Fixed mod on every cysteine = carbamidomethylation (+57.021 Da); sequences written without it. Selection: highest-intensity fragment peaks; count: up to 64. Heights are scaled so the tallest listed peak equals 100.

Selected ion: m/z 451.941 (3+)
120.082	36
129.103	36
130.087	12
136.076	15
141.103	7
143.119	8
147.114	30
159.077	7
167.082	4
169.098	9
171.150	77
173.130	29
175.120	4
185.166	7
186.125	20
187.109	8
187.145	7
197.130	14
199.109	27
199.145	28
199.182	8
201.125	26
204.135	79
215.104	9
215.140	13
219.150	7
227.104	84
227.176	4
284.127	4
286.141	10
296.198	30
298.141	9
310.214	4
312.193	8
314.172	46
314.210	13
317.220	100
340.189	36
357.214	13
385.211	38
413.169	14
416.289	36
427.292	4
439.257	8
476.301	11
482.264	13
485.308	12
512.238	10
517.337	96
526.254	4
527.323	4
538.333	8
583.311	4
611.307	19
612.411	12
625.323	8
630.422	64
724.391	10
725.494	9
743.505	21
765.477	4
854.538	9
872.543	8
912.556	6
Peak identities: 129.103: y1-H2O | 130.087: y1-NH3 | 141.103: int(AP-CO) | 147.114: y1 | 169.098: int(AP) | 171.150: a2 | 173.130: int(TV-CO) | 186.125: y2-H2O | 187.109: y2-NH3 | 187.145: int(LT-CO) | 197.130: int(LT-H2O) | 199.109: int(PE-CO) | 199.145: b2 | 199.182: int(IL-CO) | 201.125: int(TV) | 204.135: y2 | 215.104: int(VD) | 215.140: int(LT) | 227.104: int(PE) | 227.176: int(IL) | 284.127: int(DAP) | 286.141: int(VDA) | 296.198: int(LTV-H2O) | 298.141: int(APE) | 314.172: b3 | 314.210: int(LTV) | 317.220: y3 | 340.189: int(PEI) | 357.214: a4 | 385.211: b4 | 413.169: int(DAPE) | 416.289: y4 | 427.292: int(ILTV) | 476.301: y9-H2O 2+ | 482.264: b5 | 485.308: y9 2+ | 517.337: y5 | 583.311: a6 | 611.307: b6 | 612.411: y6-H2O | 630.422: y6 | 724.391: b7 | 725.494: y7-H2O | 743.505: y7 | 854.538: y8-H2O | 872.543: y8
Sequences that fit:
1. VVDAPEILTVLGK (prob. 99%)
Modifications: none | Share of listed intensity explained: 88% | Cleavages seen: 11 of 12 | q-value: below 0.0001 | Protein match: 26S proteasome non-ATPase regulatory subunit 6 homolog (RPN7, Q93Y35) | Residues: 238-250 | Taxon: Arabidopsis thaliana | Observed mass: 1352.801 Da

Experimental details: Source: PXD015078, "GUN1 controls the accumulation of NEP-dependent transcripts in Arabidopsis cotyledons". The sample derives from Arabidopsis thaliana. The sample: strain: Col-0; genotype: wild type; material: seedlings (cotyledons); treatment: lincomycin; time: 6 days after sowing; extract: soluble protein fraction. Protein digestion was performed with trypsin. Instrument of acquisition: Q Exactive.